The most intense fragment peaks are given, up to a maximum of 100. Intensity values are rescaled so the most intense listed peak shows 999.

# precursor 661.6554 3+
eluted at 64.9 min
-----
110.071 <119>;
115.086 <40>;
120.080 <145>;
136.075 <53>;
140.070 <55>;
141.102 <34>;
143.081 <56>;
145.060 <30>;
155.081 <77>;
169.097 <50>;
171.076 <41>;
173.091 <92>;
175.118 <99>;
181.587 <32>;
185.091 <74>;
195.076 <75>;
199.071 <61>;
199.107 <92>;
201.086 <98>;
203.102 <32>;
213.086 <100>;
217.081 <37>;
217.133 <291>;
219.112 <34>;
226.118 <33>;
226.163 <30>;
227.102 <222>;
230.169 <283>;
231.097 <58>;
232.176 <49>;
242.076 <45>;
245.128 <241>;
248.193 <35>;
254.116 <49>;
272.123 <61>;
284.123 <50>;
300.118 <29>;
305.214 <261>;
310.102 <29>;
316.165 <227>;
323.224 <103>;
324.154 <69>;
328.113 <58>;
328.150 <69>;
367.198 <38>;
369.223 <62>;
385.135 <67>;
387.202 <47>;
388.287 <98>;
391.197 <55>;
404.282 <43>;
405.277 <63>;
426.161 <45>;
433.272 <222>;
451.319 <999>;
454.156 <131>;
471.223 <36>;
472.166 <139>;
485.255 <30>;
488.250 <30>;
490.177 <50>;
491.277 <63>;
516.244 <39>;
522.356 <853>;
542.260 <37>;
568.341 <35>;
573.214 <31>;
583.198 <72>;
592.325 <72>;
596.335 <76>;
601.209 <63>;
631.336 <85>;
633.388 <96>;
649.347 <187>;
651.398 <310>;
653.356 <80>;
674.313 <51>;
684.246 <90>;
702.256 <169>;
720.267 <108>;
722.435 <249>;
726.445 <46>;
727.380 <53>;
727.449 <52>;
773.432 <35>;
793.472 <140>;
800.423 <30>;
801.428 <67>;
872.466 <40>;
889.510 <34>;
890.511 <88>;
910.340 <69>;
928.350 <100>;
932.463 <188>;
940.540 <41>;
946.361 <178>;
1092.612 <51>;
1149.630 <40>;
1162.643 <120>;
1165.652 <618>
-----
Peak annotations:
m/z 451.319: y1+ +K[+304.2071]
m/z 226.163: y1++
m/z 522.356: y2+ +A
m/z 651.398: y3+ +E
m/z 722.435: y4+ +A
m/z 793.472: y5+ +A
m/z 940.540: y6+ +F
m/z 231.097: b2+ +ET
m/z 490.177: b5+ +DGS
m/z 720.267: b7+ +ET
m/z 946.361: b9+ +PE
m/z 633.388: y3-H2O+
m/z 213.086: b2-H2O+
m/z 328.113: b3-H2O+
m/z 385.135: b4-H2O+
m/z 472.166: b5-H2O+
m/z 601.209: b6-H2O+
m/z 702.256: b7-H2O+
m/z 928.350: b9-H2O+
m/z 203.102: a2+
m/z 272.123: internal AAE
m/z 316.165: internal PFA
m/z 324.154: internal PEP
m/z 328.150: internal ETP
m/z 387.202: internal PFAA
m/z 471.223: internal PEPF
m/z 516.244: internal PFAAE
m/z 542.260: internal PEPFA
m/z 120.080: immonium F
m/z 305.214: whole tag
Suggested sequence: ETDGSETPEPFAAEAK[+304.2071] 99%
Calculated monoisotopic mass: 1981.9441 Da; Intensity explained: 45%; Bond coverage: 10 of 15; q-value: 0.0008; From protein: Staphylococcal nuclease domain-containing protein 1 (Snd1, Q78PY7); Taxon: Mus musculus; Observed mass: 1981.944 Da; Order not shown by the fragments: E1-T2, D3-S5, E6-T7, P8-E9

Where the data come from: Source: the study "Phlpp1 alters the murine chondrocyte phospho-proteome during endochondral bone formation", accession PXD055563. Source species: Mus musculus. Recorded for this sample: material: chondrocytes; extract: total protein (unenriched); fraction: 03. Enzyme used for proteolysis: trypsin. Spectrometer: Orbitrap Fusion Lumos.